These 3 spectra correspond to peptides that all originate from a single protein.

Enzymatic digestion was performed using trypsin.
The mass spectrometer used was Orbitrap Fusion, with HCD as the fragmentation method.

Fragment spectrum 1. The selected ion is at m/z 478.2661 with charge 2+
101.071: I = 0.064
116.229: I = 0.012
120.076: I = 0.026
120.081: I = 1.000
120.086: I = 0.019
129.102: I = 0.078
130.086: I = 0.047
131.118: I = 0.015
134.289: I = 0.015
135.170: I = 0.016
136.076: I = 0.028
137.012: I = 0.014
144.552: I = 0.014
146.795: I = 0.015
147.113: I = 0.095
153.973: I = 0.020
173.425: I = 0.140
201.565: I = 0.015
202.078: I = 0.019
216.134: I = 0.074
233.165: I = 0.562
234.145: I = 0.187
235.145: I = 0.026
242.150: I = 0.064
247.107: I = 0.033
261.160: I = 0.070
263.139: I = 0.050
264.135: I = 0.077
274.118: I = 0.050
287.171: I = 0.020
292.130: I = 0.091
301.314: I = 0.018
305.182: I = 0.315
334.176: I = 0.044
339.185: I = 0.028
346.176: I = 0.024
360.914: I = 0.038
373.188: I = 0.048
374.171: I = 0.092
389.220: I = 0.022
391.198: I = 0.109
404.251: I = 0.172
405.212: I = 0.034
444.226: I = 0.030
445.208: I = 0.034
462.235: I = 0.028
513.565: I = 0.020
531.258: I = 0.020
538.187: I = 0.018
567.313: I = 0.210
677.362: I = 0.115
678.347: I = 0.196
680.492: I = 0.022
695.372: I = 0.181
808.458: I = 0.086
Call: FLQYVASK
Conf.: confident
Peak identities: 120.081 [imm. F], 233.165 [a2], 305.182 [y3], 567.313 [y5], 678.347 [y6-NH3], 234.145 [y2], 695.372 [y6], 404.251 [y4], 677.362 [y6-H2O], 391.198 [internal QYV], 147.113 [y1], 292.130 [internal QY], 808.458 [y7], 129.102 [y1-H2O], 264.135 [internal QY-CO], 216.134 [y2-H2O], 261.160 [b2], 242.150 [internal LQ], 101.071 [imm. Q], 263.139 [internal YV], 130.086 [y1-NH3], 334.176 [internal YVA], 405.212 [internal LQY], 339.185 [y6-H2O 2+], 462.235 [internal QYVA], 136.076 [imm. Y], 235.145 [internal YV-CO], 389.220 [b3], 287.171 [y3-H2O]

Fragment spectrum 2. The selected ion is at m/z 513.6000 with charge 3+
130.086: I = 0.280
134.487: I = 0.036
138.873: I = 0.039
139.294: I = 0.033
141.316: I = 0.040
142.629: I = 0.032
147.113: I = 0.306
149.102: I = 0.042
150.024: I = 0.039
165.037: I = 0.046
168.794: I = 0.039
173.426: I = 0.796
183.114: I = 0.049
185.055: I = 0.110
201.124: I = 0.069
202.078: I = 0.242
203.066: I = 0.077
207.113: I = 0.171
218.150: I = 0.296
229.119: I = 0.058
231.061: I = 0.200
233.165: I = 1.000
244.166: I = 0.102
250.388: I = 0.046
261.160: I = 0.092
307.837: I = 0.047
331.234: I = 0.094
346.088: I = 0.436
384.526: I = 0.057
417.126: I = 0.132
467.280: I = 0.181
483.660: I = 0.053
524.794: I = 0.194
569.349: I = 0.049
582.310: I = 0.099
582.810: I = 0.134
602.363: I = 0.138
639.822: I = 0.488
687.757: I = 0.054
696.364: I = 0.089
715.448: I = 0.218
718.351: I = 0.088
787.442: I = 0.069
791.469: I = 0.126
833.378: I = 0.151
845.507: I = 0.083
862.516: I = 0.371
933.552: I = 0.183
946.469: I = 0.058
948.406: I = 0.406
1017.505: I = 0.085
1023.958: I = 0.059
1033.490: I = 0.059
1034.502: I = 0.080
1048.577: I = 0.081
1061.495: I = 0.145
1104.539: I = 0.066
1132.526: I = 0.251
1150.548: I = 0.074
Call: FIDDDAFIRDIAK
Conf.: confident
Peak identities: 233.165 [a2], 639.822 [y11 2+], 346.088 [internal DDD], 862.516 [y7], 147.113 [y1], 218.150 [y2], 130.086 [y1-NH3], 715.448 [y6], 231.061 [internal DD], 524.794 [y9 2+], 933.552 [y8], 467.280 [y8 2+], 602.363 [y5], 582.810 [y10 2+ 13C], 417.126 [internal DDDA], 582.310 [y10 2+], 331.234 [y3], 261.160 [b2], 696.364 [y12 2+], 1048.577 [y9], 203.066 [internal DD-CO], 201.124 [y2-NH3], 229.119 [internal ID]

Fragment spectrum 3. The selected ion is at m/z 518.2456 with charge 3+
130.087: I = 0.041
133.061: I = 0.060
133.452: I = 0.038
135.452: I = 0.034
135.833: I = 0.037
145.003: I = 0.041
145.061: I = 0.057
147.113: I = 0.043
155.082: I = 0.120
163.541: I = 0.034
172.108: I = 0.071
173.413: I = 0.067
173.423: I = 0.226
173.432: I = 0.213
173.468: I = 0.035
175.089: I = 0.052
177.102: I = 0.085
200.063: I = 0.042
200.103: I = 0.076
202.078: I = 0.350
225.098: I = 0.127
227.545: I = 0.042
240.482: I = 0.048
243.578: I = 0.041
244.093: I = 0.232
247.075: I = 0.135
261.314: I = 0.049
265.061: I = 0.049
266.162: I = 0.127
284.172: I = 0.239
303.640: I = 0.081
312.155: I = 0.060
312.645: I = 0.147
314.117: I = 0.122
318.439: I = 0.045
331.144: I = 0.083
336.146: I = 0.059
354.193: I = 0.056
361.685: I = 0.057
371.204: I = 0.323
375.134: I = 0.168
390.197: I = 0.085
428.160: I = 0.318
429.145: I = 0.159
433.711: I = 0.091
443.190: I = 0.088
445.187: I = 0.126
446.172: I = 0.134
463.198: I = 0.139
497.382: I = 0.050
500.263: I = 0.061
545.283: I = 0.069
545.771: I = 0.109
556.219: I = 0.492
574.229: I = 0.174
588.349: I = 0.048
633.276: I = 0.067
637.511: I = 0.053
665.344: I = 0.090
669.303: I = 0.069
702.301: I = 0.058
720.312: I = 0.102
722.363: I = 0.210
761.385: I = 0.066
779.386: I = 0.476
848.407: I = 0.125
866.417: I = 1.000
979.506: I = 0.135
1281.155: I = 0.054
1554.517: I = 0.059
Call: QAMDQISGGFFSHK
Conf.: confident
Peak identities: 866.417 [y8], 556.219 [b5-H2O], 779.386 [y7], 371.204 [y3], 428.160 [b4-H2O], 284.172 [y2], 244.093 [internal DQ], 722.363 [y6], 574.229 [b5], 375.134 [internal MDQ], 429.145 [b4-NH3], 979.506 [y9], 247.075 [internal MD], 446.172 [b4], 266.162 [y2-H2O], 225.098 [internal SH], 848.407 [y8-H2O], 314.117 [b3-NH3], 545.771 [y10-NH3 2+], 433.711 [y8 2+], 665.344 [y5], 177.102 [y3-H2O 2+], 390.197 [y7 2+], 331.144 [b3], 200.103 [b2], 172.108 [a2], 669.303 [b6-H2O], 545.283 [y10-H2O 2+], 500.263 [y4-H2O], 145.061 [internal SG], 361.685 [y6 2+], 147.113 [y1], 130.087 [y1-NH3]

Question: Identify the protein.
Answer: Alpha-1,4 glucan phosphorylase (pygma, B5DG55, Salmo salar).

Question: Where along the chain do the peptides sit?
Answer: FLQYVASK (411-418), FIDDDAFIRDIAK (525-537), QAMDQISGGFFSHK (742-755).

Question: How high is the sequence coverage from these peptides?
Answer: 4% coverage, from 35 of 844 residues.